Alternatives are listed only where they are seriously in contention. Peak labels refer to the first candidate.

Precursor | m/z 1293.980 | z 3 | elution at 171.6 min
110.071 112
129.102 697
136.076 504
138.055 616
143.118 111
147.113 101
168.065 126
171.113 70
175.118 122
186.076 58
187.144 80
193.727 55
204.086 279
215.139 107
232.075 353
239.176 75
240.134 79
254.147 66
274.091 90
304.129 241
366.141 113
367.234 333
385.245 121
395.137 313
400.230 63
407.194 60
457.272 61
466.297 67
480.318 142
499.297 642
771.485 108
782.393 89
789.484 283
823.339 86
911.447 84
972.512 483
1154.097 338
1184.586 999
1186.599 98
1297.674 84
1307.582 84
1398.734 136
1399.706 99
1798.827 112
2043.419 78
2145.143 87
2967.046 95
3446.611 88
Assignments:
175.118	y(1) +R
400.230	y(4) +GPA
499.297	y(5) +V
972.512	y(10)
1184.586	y(12) +PD
1297.674	y(13) +L
1398.734	y(14) +T
232.075	b(2) +AC[Carbamidomethyl]
395.137	b(3) +Y
1186.599	y(22)-NH3²⁺
187.144	int. TL-CO
215.139	int. TL
254.147	int. VGP
136.076	Imm-Y
What it could be:
1. AC[Carbamidomethyl]YLSINPQKDEALETEKVQYTLPDGSTLDVGPAR as its M+1 isotope | probable
PTMs: carbamidomethylation on C2; Molecular formula: C168H268N44O59S; Calculated monoisotopic mass: 3877.9044 Da; Bond coverage: 9 of 34; Neutral mass: 3878.918 Da (M+1 peak)

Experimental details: The biological material was derived from Homo sapiens. Conditions of this sample: material: primary fibroblasts; treatment: interleukin 1-beta; extract: cytoplasmic fraction; method: Q Exactive, data-dependent, label-free. Digestion: trypsin. Fragmentation = HCD.